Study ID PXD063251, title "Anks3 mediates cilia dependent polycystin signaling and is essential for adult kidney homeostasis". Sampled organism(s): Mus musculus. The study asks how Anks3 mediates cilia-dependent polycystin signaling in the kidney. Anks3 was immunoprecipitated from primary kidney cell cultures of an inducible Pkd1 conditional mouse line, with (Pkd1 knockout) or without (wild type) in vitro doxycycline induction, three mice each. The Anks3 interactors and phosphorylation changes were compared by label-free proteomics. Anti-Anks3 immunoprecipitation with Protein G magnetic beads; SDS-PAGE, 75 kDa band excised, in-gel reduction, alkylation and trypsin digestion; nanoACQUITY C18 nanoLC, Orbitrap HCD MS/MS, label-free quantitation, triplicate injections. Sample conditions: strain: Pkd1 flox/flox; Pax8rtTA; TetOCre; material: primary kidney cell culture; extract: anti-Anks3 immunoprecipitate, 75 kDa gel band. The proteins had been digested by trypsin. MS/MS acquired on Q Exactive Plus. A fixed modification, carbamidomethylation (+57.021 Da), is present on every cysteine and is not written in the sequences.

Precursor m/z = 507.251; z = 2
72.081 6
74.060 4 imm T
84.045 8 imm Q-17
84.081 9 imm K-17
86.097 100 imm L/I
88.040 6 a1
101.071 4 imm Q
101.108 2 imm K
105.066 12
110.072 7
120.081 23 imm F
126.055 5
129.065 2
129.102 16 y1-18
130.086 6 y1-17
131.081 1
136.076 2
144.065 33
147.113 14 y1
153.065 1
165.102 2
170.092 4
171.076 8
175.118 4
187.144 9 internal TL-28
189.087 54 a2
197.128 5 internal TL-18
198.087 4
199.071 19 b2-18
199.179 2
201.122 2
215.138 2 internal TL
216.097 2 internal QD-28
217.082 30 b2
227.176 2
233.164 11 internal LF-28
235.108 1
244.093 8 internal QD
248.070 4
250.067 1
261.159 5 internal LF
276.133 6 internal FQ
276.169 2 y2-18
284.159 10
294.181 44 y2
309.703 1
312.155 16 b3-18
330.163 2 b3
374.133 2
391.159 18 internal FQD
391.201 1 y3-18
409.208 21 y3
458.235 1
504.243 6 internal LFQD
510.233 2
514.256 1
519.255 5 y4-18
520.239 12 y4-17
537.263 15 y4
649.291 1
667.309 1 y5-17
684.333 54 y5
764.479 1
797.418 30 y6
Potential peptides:
- DTLFQDFK, probability 99%
Mods: none | Backbone bonds with an ion: 6 of 7 | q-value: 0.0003 | Protein match: Unconventional myosin-Id (Myo1d, Q5SYD0) | Position in protein: 525-532 | Taxon: Mus musculus | Order not fixed by the main ion series: D1-T2